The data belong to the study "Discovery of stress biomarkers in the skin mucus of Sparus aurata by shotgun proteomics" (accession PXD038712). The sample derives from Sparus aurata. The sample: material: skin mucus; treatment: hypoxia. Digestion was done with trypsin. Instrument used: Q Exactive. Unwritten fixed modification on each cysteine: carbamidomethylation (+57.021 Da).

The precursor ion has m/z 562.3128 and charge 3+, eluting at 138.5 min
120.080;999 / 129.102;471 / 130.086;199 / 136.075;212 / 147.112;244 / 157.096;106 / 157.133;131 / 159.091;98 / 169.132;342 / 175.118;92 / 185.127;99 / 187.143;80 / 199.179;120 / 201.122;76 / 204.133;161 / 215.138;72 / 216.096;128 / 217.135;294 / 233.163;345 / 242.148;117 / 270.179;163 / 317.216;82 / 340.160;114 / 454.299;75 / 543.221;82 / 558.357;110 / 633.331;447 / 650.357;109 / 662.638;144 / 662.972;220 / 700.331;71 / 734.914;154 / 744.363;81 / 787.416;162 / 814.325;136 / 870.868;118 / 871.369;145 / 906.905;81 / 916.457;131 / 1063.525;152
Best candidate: GVLIAIEDLQPNQFK
Match confidence: 90%
Alternative assignments: -
Elemental formula: C77H125N19O23
Error: -1.8 ppm
Protein match: IQ motif containing GTPase activating protein 1 (IQGAP1, A0A671W2W0)
Taxon: Sparus aurata
Residues whose order the peaks leave open: G1-V2, I4-A5, I6-Q10, P11-F14
Ion assignments: 120.080 [immonium F], 129.102 [a2], 633.331 [y5], 147.112 [y1], 130.086 [y1-NH3], 270.179 [b3], 340.160 [internal QPN], 157.096 [b2], 744.363 [y6-NH3], 454.299 [b5]
Further peaks fit a co-eluting peptide: IMYTIFEHTFQVR (3+, m/z 562.29): 175.118 [y1], 650.357 [y5], 787.416 [y6], 916.457 [y7], 1063.525 [y8]